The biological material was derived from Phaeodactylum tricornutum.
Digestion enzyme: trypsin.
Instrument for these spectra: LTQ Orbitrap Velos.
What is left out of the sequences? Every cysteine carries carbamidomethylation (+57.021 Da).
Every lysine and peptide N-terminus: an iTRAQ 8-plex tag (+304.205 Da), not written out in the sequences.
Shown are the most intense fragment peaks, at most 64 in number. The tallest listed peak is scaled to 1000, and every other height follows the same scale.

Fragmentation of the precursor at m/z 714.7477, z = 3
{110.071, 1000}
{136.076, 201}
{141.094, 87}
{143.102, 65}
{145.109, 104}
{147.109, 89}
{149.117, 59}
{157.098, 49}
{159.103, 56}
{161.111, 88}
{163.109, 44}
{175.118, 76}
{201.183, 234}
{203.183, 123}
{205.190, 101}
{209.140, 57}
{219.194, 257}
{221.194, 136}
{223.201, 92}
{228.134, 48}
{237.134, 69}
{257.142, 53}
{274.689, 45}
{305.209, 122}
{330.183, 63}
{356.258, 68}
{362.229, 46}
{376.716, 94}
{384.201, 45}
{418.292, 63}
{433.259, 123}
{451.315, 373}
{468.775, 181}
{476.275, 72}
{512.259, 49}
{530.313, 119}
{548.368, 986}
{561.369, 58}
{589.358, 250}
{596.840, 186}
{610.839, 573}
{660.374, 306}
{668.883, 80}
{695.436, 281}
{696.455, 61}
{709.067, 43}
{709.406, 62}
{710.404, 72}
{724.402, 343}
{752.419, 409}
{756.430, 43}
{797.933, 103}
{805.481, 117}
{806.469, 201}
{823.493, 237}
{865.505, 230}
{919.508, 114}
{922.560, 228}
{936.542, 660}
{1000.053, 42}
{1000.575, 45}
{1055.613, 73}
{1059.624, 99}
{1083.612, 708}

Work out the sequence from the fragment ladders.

At charge 3+, a precursor m/z of 714.7477 gives a neutral mass of 2141.221 Da.

y ions in order from the C-terminus, measured from water plus a proton (19.018):
y1 451.315: +432.297 = K(+304.21)
y2 548.368: +97.053 = P
y3 695.436: +147.068 = F
y4 823.493: +128.057 = Q
y5 922.560: +99.067 = V
y6 1059.624: +137.064 = H
Last y ion to MH+: 1082.60 = a gap (residues unknown)

b ladder, starting at 1.007 for a proton, read from the N-terminus:
b1 362.229: +361.222 = G with the terminal +304.21
b2 476.275: +114.046 = N
b3 589.358: +113.083 = L/I
b4 752.419: +163.061 = Y
b5 865.505: +113.086 = L/I
b6 936.542: +71.037 = A
b7 1083.612: +147.070 = F

Match = GNLYIAFHVQFPK, mass (calc.) = 2141.225 Da. Note that the steps do not separate L from I.

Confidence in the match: 0.99
Fragment matches:
| m/z | ion |
|---|---|
| 110.071 | imm H |
| 136.076 | imm Y |
| 209.140 | internal HV-CO |
| 228.134 | internal NL |
| 237.134 | internal HV |
| 274.689 | y2^2 |
| 305.209 | cleaved tag |
| 362.229 | b1 |
| 384.201 | internal FHV |
| 451.315 | y1 |
| 476.275 | b2 |
| 512.259 | internal FHVQ |
| 530.313 | y6^2 |
| 548.368 | y2 |
| 561.369 | a3 |
| 589.358 | b3 |
| 610.839 | b8^2 |
| 660.374 | b9^2 |
| 695.436 | y3 |
| 709.067 | parent-NH3^3 |
| 709.406 | parent-NH3^3+i |
| 724.402 | b10^2 |
| 752.419 | b4 |
| 797.933 | b11^2 |
| 805.481 | y4-H2O |
| 806.469 | y4-NH3 |
| 823.493 | y4 |
| 865.505 | b5 |
| 919.508 | b6-NH3 |
| 922.560 | y5 |
| 936.542 | b6 |
| 1055.613 | a7 |
| 1059.624 | y6 |
| 1083.612 | b7 |